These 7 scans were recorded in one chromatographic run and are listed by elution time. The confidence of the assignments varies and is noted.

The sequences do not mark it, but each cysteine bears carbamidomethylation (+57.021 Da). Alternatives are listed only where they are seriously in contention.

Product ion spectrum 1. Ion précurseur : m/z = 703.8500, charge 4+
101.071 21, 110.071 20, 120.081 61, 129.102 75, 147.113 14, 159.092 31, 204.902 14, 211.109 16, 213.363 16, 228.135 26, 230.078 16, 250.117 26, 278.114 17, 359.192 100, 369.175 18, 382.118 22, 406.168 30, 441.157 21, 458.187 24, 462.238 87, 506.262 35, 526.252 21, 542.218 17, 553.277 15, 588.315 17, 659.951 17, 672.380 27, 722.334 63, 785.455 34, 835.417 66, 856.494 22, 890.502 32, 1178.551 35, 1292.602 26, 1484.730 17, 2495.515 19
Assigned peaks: a1 (101.071); F immonium (120.081); y1-H2O (129.102); y1 (147.113); b2-NH3 (211.109); b2 (228.135); y3 (359.192); b4 (462.238)
Best candidate: QVYATMPIN[Deamidated]SFRSGMNSPLRTTPDK [very low] / QVYATMPINSFRSGMN[Deamidated]SPLRTTPDK [very low] / QVYATMPINSFRSGMNSPLRTTPDK with an M+1 precursor [very low]
The extra dalton could be deamidation or an isotope peak.

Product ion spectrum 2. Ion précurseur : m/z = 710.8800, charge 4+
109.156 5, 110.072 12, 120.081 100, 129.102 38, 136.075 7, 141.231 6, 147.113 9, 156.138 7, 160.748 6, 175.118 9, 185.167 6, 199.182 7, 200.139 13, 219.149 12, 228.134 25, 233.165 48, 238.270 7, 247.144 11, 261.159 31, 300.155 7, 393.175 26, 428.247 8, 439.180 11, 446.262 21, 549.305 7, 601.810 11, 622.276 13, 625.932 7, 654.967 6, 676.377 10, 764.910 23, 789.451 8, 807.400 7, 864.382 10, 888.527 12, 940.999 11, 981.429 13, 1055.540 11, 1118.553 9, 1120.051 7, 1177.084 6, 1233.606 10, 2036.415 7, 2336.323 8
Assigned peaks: F immonium (120.081); y1-H2O (129.102); Y immonium (136.075); y1 (147.113); int(IN-CO) (200.139); int(IN) (228.134); a2 (233.165); b2 (261.159); int(LEG) (300.155); y4-H2O (428.247); y4 (446.262); y6 (676.377); y7 (789.451); y8 (888.527); y16++ (940.999); y19++ (1055.540); y20++ (1120.051)
Best candidate: FLINLEGGDIREESSYKVIVMPTTK with an M+1 precursor [high] / FLIN[Deamidated]LEGGDIREESSYKVIVMPTTK [very low]
The extra dalton could be deamidation or an isotope peak.
Share of listed intensity explained: 58% | Stretches of unproven order: F1-L2, I3-L5, G7-D9, I10-K17, V20-M21, P22-T24

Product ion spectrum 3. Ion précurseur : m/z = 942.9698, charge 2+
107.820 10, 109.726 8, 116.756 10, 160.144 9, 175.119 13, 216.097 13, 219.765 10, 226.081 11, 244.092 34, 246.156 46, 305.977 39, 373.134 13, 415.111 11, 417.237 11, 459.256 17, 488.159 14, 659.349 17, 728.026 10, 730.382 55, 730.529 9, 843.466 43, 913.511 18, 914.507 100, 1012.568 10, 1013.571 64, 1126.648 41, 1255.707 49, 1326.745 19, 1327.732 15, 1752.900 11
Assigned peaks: y1 (175.119); a2 (216.097); b2-H2O (226.081); b2 (244.092); y2 (246.156); b3 (373.134); b4 (488.159); y6 (659.349); y7 (730.382); y8 (843.466); y9 (914.507); y10 (1013.571); y11 (1126.648); y12 (1255.707); y13 (1326.745)
Best candidate: NEEDAAELVALAQAVN[Deamidated]AR [very high]
Share of listed intensity explained: 73% | Stretches of unproven order: N1-E2, Q13-N16

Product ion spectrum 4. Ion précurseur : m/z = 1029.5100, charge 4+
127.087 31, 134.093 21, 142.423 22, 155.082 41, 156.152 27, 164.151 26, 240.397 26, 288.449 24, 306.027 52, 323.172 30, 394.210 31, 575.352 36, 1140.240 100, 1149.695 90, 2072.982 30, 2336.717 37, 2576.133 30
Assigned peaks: a2 (127.087); b2 (155.082); b4 (323.172); b5 (394.210); y11++ (575.352); y32+++ (1140.240); y11 (1149.695)
Best candidate: GPPAAWDPPPAEREAVDTGDIFESFSSHPPLILPLGSSR with an M+2 precursor [low]

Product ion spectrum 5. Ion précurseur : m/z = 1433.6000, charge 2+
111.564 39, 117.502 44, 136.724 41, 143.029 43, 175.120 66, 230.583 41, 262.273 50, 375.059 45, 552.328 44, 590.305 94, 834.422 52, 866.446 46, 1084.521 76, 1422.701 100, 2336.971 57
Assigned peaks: y1 (175.120); y5 (590.305); y7 (834.422); y9 (1084.521); y12 (1422.701)
Best candidate: TQTDFNDM[Oxidation]EDDDPQISYMISAWAR with an M+1 precursor [low] / TQTDFN[Deamidated]DM[Oxidation]EDDDPQISYMISAWAR [very low] / TQ[Deamidated]TDFNDM[Oxidation]EDDDPQISYMISAWAR [very low]
The extra dalton could be deamidation or an isotope peak.

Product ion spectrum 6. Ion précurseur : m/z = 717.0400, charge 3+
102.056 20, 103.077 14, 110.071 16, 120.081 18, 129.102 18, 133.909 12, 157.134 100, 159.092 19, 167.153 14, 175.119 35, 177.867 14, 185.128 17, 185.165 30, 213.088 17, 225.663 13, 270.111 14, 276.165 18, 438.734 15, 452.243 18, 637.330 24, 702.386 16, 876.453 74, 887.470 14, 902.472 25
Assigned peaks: none
Best candidate: unknown

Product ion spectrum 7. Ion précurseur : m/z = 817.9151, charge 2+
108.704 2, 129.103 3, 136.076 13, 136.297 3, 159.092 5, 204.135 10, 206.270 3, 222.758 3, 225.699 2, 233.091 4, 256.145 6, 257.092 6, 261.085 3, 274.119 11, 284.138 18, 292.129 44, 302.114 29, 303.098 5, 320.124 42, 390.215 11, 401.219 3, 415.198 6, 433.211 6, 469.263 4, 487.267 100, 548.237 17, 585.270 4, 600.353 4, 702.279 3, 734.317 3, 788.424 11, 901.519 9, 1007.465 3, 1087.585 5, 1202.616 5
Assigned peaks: y1-H2O (129.103); Y immonium (136.076); W immonium (159.092); y2 (204.135); int(PW-CO) (256.145); int(PW) (284.138); a2 (292.129); b2-H2O (302.114); b2-NH3 (303.098); b2 (320.124); y3 (390.215); int(WLT) (401.219); b3-H2O (415.198); b3 (433.211); y4 (487.267); b4 (548.237); y5 (600.353); b5 (734.317); y7 (788.424); y8 (901.519); y9 (1087.585); y10 (1202.616)
Best candidate: [Acetyl]-NYLDWLTSIPWGK [moderate]

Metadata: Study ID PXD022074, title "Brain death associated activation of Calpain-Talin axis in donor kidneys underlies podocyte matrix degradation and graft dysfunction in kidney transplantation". Source species: Homo sapiens. Proteins were digested with trypsin. Instrument = Q Exactive HF.